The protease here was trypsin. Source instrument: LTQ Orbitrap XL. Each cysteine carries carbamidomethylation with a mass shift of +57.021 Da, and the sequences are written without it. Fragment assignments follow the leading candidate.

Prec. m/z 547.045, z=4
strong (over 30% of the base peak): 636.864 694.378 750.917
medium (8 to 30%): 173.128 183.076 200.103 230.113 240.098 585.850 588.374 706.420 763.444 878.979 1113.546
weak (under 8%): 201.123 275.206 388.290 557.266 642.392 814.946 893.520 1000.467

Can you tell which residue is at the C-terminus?
Lysine, K.

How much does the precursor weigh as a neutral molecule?
With 1.00728 as the proton mass, (m/z − 1.00728) × 4 = 2184.151 Da.

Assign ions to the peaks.
ion	m/z
b2-NH3	183.076
b2	200.103
QT internal	230.113
y2	275.206
y3	388.290
b5	557.266
y5	588.374
y11^2+	636.864
y12^2+	694.378
y13^2+	750.917
y14^2+	814.946
y15^2+	878.979

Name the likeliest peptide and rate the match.
AQTQQQLDATRQDIAELKK
Est. probability: 99%